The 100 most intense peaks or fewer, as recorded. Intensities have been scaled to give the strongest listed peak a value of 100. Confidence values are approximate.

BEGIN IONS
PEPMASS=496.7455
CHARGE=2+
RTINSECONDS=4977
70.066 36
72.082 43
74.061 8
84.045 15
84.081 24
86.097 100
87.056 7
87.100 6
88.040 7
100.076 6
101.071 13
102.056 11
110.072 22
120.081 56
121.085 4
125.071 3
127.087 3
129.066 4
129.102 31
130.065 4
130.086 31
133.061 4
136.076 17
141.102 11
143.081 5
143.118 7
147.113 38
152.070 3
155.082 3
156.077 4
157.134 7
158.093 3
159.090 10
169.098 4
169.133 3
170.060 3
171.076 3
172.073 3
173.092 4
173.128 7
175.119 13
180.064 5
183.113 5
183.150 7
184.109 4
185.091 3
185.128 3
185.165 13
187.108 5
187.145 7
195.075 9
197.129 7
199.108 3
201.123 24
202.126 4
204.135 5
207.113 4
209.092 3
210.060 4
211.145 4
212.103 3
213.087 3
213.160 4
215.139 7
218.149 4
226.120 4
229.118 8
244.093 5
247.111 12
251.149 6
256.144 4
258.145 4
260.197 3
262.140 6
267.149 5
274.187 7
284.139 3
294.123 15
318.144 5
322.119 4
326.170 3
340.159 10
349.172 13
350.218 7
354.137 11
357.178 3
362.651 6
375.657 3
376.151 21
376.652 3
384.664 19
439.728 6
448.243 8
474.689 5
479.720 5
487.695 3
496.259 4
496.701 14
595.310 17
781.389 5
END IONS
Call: NPWFVSDK (0.99)
PTMs: none
Calculated monoisotopic mass: 991.4763 Da
Precursor error: +0.1 ppm
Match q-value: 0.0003
Protein match: Putative acid phosphatase 1 (acp-1, Q23534)
Species: Caenorhabditis elegans
Stretches of unproven order: none
Fragment ions: 70.066 imm. P; 72.082 imm. V; 84.081 imm. K-NH3; 87.056 a1+; 88.040 imm. D; 120.081 imm. F; 121.085 imm. F iso1; 129.102 y1-H2O+; 130.086 y1-NH3+; 147.113 y1+; 159.090 imm. W; 184.109 a2+; 195.075 b2-NH3+; 212.103 b2+; 262.140 y2+; 349.172 y3+; 439.728 y7++; 448.243 y4+; 595.310 y5+; 781.389 y6+

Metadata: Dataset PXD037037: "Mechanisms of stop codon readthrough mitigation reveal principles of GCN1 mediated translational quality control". Species in the dataset: Caenorhabditis elegans and Homo sapiens. Enzymatic digestion was performed using trypsin. Mass spectrometer Q Exactive HF, fragmentation HCD.